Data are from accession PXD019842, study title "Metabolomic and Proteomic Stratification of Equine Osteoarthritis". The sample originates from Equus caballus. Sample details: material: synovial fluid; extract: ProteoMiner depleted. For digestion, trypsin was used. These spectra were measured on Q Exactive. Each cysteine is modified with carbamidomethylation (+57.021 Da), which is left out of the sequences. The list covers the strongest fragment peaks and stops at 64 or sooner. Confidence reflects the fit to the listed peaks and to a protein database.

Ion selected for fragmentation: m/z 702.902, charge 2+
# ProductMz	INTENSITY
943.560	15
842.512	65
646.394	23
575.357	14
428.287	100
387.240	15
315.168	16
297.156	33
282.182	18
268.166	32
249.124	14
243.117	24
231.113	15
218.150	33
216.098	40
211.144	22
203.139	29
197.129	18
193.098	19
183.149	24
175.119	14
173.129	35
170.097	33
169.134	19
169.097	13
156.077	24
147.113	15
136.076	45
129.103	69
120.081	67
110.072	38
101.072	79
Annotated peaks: Imm-Q (101.072); Imm-F (120.081); y1-H2O (129.103); y1 (147.113); b2-H2O (169.097); y2 (218.150); int PVA (268.166); int PIA (282.182); b3-H2O (297.156); b3 (315.168); y4 (428.287); y5 (575.357); y6 (646.394); y8 (842.512); y9 (943.560)
Suggested sequence: VSQFTPVAFPIAK
Match probability: 99%
Close rivals: none
Formula: C68H105N15O17
Monoisotopic mass: 1403.7813 Da
Share of listed intensity explained: 58%
Cleavages seen: 8 of 12
Termini: one end was not made by the enzyme
Residues whose order the peaks leave open: V1-Q3, P6-V7, P10-I11